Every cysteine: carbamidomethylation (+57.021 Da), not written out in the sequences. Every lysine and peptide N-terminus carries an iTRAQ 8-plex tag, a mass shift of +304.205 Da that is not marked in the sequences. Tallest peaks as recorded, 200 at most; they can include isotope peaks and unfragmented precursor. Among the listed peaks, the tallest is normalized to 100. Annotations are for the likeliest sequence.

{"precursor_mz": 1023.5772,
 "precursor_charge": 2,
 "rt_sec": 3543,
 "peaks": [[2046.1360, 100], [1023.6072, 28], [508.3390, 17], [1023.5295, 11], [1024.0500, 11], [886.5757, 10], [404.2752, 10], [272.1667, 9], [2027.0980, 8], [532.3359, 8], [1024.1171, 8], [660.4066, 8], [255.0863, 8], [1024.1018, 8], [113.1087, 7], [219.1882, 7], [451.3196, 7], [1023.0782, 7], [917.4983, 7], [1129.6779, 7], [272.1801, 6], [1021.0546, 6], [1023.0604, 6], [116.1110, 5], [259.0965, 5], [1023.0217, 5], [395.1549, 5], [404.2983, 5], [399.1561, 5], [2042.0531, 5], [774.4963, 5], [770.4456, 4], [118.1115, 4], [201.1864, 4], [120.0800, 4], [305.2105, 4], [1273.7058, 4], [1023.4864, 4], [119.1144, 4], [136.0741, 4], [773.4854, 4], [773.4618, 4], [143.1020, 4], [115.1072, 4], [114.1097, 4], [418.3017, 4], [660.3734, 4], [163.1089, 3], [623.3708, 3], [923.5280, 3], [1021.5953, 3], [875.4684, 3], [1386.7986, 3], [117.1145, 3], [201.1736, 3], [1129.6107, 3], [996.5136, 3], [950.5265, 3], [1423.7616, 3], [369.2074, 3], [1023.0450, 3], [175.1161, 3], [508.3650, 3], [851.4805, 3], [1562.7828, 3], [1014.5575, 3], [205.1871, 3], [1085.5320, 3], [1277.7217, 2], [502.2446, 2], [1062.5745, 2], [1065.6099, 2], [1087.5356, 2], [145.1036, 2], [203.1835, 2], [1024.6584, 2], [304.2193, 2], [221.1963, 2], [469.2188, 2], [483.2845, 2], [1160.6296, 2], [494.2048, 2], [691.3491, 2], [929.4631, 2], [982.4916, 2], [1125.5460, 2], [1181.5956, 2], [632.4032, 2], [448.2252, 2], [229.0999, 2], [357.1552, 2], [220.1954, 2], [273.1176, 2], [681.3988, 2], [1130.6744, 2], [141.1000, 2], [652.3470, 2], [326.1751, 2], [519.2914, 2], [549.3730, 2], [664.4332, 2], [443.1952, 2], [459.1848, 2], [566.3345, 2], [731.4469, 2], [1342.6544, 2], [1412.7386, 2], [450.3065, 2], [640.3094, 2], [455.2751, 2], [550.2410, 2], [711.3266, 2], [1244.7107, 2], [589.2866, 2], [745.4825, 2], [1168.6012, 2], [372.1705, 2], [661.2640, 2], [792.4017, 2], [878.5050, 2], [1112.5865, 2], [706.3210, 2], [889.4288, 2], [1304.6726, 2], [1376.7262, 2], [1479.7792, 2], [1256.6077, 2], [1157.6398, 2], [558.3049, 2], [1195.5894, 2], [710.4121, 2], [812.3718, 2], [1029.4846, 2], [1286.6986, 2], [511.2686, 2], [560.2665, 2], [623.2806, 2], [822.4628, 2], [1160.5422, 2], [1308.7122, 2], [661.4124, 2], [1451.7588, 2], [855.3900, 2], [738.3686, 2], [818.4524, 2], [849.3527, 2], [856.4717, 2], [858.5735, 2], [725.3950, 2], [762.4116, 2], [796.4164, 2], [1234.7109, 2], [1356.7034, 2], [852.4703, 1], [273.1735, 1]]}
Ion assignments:
reporter	113.1087
reporter	114.1097
reporter	115.1072
reporter	116.1110
reporter	117.1145
reporter	118.1115
reporter	119.1144
b1	404.2752
y1	451.3196
y2	508.3390
b2	532.3359
y3	623.3708
a3	632.4032
b3	660.4066
b3 iso1	661.4124
y4	770.4456
b4	773.4854
a5	858.5735
b5	886.5757
y5	917.4983
prec-H2O²⁺	1014.5575
b7	1129.6779
b7 iso1	1130.6744
b9	1423.7616
Candidates, best first:
1. VQQLLQDFFN(deam)GK (confidence 99%)
Formula: C80[13C]14H148N22[15N]2O26
Calculated mass: 2045.1407 Da
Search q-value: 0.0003
Measured neutral mass: 2045.140 Da
Order not shown by the fragments: Q6-D7

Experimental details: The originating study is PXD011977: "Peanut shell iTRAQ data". The material is from Arachis hypogaea. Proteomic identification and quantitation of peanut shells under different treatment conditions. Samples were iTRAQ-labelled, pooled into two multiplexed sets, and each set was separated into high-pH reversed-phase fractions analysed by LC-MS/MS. Conditions of this sample: run type: fraction series; material: shell; extract: high-pH reversed-phase peptide fraction; itraq channels: mixed treatment conditions. The peptides result from digestion with trypsin. Data were collected on TripleTOF 5600.